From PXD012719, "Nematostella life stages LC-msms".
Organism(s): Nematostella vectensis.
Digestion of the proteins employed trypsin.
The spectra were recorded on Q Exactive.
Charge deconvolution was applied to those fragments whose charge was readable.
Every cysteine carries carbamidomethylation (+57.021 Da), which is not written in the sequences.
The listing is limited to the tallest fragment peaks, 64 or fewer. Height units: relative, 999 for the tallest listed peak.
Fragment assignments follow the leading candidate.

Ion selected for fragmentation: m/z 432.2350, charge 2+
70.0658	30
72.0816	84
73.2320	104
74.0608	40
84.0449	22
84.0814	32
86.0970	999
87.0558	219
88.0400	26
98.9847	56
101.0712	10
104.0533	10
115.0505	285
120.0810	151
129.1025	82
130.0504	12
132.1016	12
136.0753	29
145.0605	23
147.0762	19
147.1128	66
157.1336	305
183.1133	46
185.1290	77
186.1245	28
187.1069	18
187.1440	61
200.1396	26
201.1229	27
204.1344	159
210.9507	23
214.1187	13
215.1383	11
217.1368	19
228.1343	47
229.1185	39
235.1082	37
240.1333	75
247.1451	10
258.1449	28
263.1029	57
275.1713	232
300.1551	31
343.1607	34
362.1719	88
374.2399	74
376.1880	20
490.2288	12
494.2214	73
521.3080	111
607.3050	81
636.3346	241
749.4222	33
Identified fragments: imm(L/I) (86.10), b1 (115.05), y6 (636.33), y3 (275.17), a1 (87.06), y2 (204.13), imm(F) (120.08), y5 (521.31), internal DFV (362.17), imm(V) (72.08), y1-H2O (129.10), y4 (374.24), y1 (147.11), internal DF (263.10), b2 (228.13), internal LD (229.12), internal DF-CO (235.11), b3 (343.16), y7 (749.42), imm(K-NH3) (84.08), y2-H2O (186.12), y3-NH3 (258.14), internal LD-CO (201.12), imm(D) (88.04), a2 (200.14), internal LDF (376.19), y2-NH3 (187.11), b4 (490.23), internal FV (247.15)
ID: [Carbamyl]-ALDFVAGK (probable, 90%)
Modifications: carbamylation on the N-terminus | Formula: C39H62N10O12 | Monoisotopic mass: 862.4549 Da | Error: +0.7 ppm | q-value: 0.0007 | Source protein: Alpha actinin (NEMVEDRAFT_v1g206855, A7S4X0) | Position in protein: 92-99 | Protein's organism: Nematostella vectensis | Neutral mass: 862.455 Da